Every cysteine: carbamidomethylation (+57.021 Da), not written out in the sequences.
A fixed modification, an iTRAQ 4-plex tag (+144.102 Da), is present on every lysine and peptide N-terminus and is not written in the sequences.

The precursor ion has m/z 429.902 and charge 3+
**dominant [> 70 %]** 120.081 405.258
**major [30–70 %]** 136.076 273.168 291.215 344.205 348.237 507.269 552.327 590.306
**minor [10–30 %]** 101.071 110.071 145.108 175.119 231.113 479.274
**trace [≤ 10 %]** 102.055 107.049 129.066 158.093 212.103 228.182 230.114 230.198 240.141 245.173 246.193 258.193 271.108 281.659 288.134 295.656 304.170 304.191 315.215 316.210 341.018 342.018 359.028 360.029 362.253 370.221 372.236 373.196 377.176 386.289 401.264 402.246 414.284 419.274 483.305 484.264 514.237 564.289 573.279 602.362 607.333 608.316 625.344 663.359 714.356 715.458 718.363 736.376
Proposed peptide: QAYTQFGGK, near certain
Molecular formula: C53[13C]6H90N14[15N]2O16 | Calculated monoisotopic mass: 1286.6863 Da | Matched intensity: 72% | From protein: Proteasome subunit alpha type-4 (Psma4, Q9R1P0) | Species: Mus musculus | Neutral mass: 1286.684 Da
Fragment annotation: 405.258 is y3 | 120.081 is F immonium | 344.205 is b2 | 291.215 is y1 | 136.076 is Y immonium | 348.237 is y2 | 507.269 is b3 | 552.327 is y4 | 590.306 is b4-H2O | 273.168 is b1 | 145.108 is intact tag | 479.274 is a3 | 101.071 is Q immonium | 663.359 is y5-NH3 | 245.173 is a1 | 316.210 is a2 | 736.376 is b5 | 608.316 is b4 | 212.103 is internal TQ-H2O | 230.114 is internal TQ | 718.363 is b5-H2O

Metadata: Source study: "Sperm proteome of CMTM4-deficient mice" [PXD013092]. The sample under study is from Mus musculus. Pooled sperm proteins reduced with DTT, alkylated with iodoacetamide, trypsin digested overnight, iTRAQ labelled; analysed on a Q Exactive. The sample: material: sperm; itraq mix: Cmtm4 knockout and wild type. Proteolytic enzyme: trypsin. Instrument for these spectra: Q Exactive.